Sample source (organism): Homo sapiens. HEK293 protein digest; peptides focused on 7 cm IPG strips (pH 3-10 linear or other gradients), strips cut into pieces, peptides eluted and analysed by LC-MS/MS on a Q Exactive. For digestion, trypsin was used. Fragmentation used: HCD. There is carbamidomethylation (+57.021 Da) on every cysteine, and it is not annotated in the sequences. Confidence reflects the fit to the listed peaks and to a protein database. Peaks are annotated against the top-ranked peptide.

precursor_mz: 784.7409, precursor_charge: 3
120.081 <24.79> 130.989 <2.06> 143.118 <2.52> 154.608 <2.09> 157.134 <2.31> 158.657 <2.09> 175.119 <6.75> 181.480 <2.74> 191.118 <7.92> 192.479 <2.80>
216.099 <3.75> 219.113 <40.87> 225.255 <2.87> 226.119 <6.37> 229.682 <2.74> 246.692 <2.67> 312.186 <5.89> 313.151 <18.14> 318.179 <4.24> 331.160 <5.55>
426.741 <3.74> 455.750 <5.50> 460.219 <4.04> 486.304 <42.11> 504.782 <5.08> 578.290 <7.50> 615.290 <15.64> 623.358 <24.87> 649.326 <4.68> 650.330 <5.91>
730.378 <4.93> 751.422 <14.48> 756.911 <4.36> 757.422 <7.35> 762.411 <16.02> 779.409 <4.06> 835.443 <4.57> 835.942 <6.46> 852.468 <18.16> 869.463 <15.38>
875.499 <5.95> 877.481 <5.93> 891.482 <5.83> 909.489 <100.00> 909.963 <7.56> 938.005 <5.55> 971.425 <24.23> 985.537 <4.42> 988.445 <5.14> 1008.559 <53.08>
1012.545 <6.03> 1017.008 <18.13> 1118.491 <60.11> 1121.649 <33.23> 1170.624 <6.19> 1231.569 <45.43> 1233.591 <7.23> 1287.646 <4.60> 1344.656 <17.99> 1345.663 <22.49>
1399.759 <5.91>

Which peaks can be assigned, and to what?
175.119 = y1; 486.304 = y4; 623.358 = y5; 312.186 = y5^2+; 751.422 = y6; 852.468 = y7; 426.741 = y7^2+; 909.489 = y8; 1008.559 = y9; 504.782 = y9^2+; 1121.649 = y10; 869.463 = y16^2+; 938.005 = y17^2+; 331.160 = b3; 615.290 = b5; 971.425 = b9; 1118.491 = b10; 1231.569 = b11; 1344.656 = b12; 835.443 = y7-NH3; 891.482 = y8-H2O; 226.119 = b2-H2O; 313.151 = b3-H2O; 460.219 = b4-H2O; 120.081 = imm(F); 1345.663 = b12 iso1

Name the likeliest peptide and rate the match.
[Carbamyl]-SISFHPSGDFILVGTQHPTLR
P(correct): 0.99

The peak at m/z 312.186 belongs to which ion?
m/z 312.186 = y5^2+; the last 5 residues (HPTLR), charge 2+.

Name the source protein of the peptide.
Cleavage stimulation factor subunit 1 (CSTF1, Q05048), residues 222 to 242.

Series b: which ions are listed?
b3, b5, b9, b10, b11 and b12.